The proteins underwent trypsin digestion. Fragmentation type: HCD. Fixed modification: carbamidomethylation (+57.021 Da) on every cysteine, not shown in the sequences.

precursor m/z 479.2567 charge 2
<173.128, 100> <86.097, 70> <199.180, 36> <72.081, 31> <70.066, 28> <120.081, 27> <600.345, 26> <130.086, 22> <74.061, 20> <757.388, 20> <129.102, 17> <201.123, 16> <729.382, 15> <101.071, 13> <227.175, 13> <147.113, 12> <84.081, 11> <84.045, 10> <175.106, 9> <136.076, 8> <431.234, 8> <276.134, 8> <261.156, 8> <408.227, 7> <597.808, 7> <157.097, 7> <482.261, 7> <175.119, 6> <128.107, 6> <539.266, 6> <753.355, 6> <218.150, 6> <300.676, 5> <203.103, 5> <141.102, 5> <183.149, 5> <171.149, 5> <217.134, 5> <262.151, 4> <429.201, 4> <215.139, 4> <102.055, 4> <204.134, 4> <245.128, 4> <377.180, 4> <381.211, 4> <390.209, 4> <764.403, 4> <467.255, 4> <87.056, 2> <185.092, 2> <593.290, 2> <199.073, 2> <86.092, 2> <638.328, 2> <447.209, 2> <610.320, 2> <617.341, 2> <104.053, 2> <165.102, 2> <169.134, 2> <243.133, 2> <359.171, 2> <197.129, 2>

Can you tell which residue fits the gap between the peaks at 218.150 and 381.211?
Between the peaks lies a gap of 163.061, matching tyrosine (Y), for which the residue mass is 163.063.

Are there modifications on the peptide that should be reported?
The answer is no.

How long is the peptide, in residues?
It contains 8 residues.

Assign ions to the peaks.
y1 +K	147.113
y2 +A	218.150
y3 +Y	381.211
y4 +T	482.261
y5 +Q	610.320
y6 +F	757.388
b2 +TV	201.123
y1-H2O	129.102
y1-NH3	130.086
y5-NH3	593.290
a1	74.061
a2	173.128
internal FQT-H2O	359.171
internal FQT	377.180
imm. V	72.081
imm. Q-NH3	84.045
imm. K-NH3	84.081
imm. Q	101.071
imm. F	120.081
imm. Y	136.076

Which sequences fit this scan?
* TVFQTYAK (99%)
Probable second peptide in the scan: TTDVMFGGK, 2+, precursor 478.23. Ions: b2 203.103, y2 204.134, y3 261.156, y4 408.227, y5 539.266, y6 638.328, y7 753.355